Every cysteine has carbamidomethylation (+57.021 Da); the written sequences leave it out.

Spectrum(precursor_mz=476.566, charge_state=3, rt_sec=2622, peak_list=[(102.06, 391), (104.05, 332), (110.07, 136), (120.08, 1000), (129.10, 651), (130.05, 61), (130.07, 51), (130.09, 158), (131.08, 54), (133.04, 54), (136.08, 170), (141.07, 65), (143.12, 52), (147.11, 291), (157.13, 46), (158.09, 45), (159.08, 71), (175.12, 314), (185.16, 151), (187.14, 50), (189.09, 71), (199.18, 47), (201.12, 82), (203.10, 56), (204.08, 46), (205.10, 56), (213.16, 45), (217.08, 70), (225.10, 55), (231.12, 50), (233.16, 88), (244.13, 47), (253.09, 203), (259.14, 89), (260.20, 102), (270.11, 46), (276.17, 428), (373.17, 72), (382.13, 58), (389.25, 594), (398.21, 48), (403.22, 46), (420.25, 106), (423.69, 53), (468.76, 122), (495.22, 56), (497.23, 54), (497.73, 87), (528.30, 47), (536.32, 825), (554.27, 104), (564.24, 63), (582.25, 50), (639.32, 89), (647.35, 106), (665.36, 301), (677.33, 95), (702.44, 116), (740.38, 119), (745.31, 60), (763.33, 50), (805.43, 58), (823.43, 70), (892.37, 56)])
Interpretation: MKDTEGTEFLTR
Confidence: very high, 98%
Calculated mass: 1426.6762 Da | Intensity explained: 56% | Bond coverage: 6 of 11 | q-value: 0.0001 | Protein's organism: Giardia intestinalis | Precursor neutral mass: 1426.676 Da | Order not shown by the fragments: M1-E5, G6-T7
Matched peaks:
ion	m/z
E immonium	102.06
M immonium	104.05
F immonium	120.08
internal GT-CO	131.08
internal GT-H2O	141.07
y1-NH3	158.09
internal GT	159.08
y1	175.12
internal DT-CO	189.09
internal DT	217.08
internal KD	244.13
y2-NH3	259.14
y2	276.17
b7-H2O++	373.17
y3	389.25
y7-H2O++	403.22
y4	536.32
y5-H2O	647.35
y5	665.36
b7-H2O	745.31
b7	763.33
y7-H2O	805.43
y7	823.43
b8	892.37

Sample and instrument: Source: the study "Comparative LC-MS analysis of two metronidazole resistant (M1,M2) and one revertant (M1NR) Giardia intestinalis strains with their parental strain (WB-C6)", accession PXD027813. The sample was sourced from Giardia lamblia ATCC 50803. Sample conditions: material: trophozoite cells; medium: TYI-S-33; strain: WB-C6; genotype: parental, metronidazole sensitive. Proteins were cut into peptides with trypsin. Instrument: Q Exactive Plus, HCD.